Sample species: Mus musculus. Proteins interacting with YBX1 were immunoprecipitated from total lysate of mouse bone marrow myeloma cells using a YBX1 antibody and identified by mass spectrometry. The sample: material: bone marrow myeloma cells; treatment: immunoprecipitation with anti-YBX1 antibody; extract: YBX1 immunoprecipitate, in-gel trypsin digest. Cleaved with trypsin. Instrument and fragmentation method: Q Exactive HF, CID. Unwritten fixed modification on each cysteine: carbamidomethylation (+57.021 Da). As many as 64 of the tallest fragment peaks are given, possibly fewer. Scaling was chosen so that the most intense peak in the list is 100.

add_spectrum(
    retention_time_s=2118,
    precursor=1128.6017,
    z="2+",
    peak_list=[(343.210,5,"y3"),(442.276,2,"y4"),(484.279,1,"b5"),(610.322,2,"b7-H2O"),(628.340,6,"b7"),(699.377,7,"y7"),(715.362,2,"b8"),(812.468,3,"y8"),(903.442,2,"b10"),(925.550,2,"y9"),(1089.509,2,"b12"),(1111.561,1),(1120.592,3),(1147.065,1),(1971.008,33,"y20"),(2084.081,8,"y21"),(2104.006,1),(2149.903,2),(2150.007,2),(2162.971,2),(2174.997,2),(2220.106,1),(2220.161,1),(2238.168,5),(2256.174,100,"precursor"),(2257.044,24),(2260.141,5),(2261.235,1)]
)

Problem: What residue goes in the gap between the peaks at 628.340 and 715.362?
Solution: Observed difference: 87.022. Matching residue: serine (S). Residue mass: 87.032.

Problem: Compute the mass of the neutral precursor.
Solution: Neutral mass: 2255.189 Da; formula: (m/z − 1.00728) × 2.

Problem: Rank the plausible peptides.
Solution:
  TALPTSGSSTGELELLAGEVPAR (99%)

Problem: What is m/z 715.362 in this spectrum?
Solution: At m/z 715.362: b8, corresponding to the first 8 residues (TALPTSGS), charge 1+.